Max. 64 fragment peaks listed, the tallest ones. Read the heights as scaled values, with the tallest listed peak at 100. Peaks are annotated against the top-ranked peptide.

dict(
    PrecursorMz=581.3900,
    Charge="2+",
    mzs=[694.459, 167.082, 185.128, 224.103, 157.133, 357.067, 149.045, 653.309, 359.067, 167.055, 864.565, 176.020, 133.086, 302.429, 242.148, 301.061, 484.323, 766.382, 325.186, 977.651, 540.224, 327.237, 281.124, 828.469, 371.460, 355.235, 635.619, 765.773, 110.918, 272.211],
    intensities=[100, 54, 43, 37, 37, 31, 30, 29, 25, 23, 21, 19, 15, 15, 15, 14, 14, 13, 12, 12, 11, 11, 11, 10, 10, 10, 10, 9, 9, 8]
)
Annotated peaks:
m/z 694.459: y6
m/z 185.128: b2
m/z 157.133: a2
m/z 864.565: y8
m/z 484.323: y4
m/z 977.651: y9
m/z 327.237: a4
m/z 355.235: b4
Rank 1: AILGLPIPVIR (confidence 0.99)
Modified residues: none; Chemical formula: C56H100N14O12; Theoretical neutral mass: 1160.7645 Da; Mass error: +0.8 ppm; Explained intensity: 38%; Backbone bonds with an ion: 5 of 10; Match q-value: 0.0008; Precursor neutral mass: 1160.765 Da

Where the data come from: The protease used was trypsin. Instrument used: Orbitrap Fusion. Fragments with a clear isotope pattern were recalculated as singly charged ions.